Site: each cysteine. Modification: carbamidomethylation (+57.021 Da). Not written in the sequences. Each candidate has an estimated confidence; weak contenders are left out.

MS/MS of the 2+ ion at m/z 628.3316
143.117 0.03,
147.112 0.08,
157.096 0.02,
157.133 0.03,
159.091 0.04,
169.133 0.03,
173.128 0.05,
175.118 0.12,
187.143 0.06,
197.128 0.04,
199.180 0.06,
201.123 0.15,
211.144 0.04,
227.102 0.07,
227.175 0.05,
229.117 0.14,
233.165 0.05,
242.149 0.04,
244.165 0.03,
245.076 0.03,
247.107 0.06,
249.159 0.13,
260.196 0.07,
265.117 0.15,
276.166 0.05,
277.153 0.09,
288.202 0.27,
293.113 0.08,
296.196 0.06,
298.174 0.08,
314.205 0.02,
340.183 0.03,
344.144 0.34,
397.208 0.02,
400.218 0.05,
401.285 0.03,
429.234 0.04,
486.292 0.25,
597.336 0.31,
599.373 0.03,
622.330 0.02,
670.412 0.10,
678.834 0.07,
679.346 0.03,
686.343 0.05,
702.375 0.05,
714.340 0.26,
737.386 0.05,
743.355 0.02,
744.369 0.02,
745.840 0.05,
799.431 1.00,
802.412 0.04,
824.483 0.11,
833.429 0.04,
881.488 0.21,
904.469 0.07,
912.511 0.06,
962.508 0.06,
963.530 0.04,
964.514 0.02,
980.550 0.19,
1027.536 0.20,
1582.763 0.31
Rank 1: VEDLPADDILR
Estimated probability: 99%
PTMs: none | Elemental formula: C54H90N14O20 | Theoretical neutral mass: 1254.6456 Da | Mass error: +2.4 ppm | Intensity explained: 38% | Backbone bonds with an ion: 7 of 10 | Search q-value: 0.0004 | From protein: Dysferlin (DYSF, O75923) | Location: 572-582 | Measured neutral mass: 1254.649 Da | Order taken from the database: V1-E2, A6-D8
Fragment ions:
| m/z | ion |
|---|---|
| 175.118 | y1 +R |
| 288.202 | y2 +L |
| 401.285 | y3 +I |
| 702.375 | y6 +ADD |
| 799.431 | y7 +P |
| 400.218 | y7++ |
| 912.511 | y8 +L |
| 1027.536 | y9 +D |
| 229.117 | b2 +VE |
| 344.144 | b3 +D |
| 201.123 | a2 |
| 397.208 | int. DLPA |

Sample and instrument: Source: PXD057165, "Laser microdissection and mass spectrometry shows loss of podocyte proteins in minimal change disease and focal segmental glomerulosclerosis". The sample under study is from Homo sapiens. Digest: trypsin. Spectra from Q Exactive.